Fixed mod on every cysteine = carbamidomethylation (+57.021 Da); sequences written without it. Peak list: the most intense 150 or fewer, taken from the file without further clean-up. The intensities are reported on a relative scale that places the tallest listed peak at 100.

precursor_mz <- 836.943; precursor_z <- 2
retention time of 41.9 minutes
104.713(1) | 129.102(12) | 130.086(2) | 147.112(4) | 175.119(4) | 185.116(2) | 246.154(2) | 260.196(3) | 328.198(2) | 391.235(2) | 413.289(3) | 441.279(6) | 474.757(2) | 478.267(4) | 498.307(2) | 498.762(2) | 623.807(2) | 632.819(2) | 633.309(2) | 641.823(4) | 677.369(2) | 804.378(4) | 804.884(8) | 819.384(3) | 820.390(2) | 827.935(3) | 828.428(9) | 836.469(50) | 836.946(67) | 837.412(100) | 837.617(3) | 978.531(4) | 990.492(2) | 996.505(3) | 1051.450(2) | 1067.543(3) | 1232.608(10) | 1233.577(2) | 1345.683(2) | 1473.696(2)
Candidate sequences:
1. KAGAIGANNQAAQSMLK | confident
Mods: none
Molecular formula: C69H121N23O23S
Explained intensity: 24%
Bond coverage: 10 of 16
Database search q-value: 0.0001
Source protein: Proteasome subunit alpha type (AXG93_3163s1050, A0A176VQG1)
Protein positions: 160-176
Stretches of unproven order: K1-A4, A7-N8, N9-A11
Fragment assignments: 129.102 (y1-18), 130.086 (y1-17), 147.112 (y1), 260.196 (y2), 328.198 (b4), 391.235 (y3), 441.279 (b5), 478.267 (y4), 498.307 (b6), 498.762 (b11^2), 632.819 (b14-18^2), 633.309 (b14-17^2), 641.823 (b14^2), 677.369 (y6), 827.935 (prec-18^2), 828.428 (prec-17^2), 990.492 (y9), 996.505 (b11), 1067.543 (b12), 1232.608 (y12), 1345.683 (y13)

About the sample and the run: The sample material stems from Marchantia polymorpha. Sample conditions: run type: fraction series; material: thallus with rhizoids; pooled conditions: Tak-1, Tak-2, Mpfer-1, Mpmri-1; extract: strong cation exchange fractionation; fraction: SCX fraction 7. The proteins underwent trypsin digestion. The instrument in this experiment was Q Exactive Plus; ions were fragmented by HCD.